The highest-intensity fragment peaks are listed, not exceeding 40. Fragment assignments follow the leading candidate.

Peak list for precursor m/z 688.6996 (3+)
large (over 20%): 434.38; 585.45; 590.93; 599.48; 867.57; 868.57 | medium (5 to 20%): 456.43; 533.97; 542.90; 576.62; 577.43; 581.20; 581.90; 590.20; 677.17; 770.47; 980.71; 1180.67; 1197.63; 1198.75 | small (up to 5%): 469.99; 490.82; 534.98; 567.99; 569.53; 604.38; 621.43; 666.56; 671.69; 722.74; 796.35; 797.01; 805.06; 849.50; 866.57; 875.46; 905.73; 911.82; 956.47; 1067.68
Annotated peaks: 867.57 y8+, 599.48 b10++, 434.38 y8++, 868.57 y8+ 13C, 542.90 b9++, 1197.63 b10+, 456.43 y4+, 533.97 b9-H2O++, 980.71 y9+, 1198.75 b10+ 13C, 770.47 y7+, 1180.67 b10-NH3+, 621.43 b5+, 604.38 b5-NH3+, 490.82 y9++, 569.53 y5+, 805.06 b14++, 956.47 b8+, 849.50 y8-H2O+
Best candidate: QNK(+8.01)LEYGDQLPSNLSIAR(+10.01)
Posterior probability: 0.90
Other candidates: none in contention
Mods: a heavy SILAC label on K3 and a heavy SILAC label on R18; Chemical formula: C76[13C]12H144N20[15N]6O30; Monoisotopic mass: 2063.0766 Da; Mass error: +0.2 ppm; Share of listed intensity explained: 67%; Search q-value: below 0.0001; Protein match: Transcriptional regulator, GntR family protein (NWMN_1186, A0A0H3K8E7); Location: 20-37; Protein's organism: Staphylococcus aureus

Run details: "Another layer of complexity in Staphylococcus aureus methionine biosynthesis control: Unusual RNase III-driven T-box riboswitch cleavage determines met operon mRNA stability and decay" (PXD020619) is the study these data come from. Origin (species): Staphylococcus aureus subsp. aureus str. Newman. The protease here was trypsin. Fragmentation | CID. The fragment scans are low resolution (about ±0.5 m/z).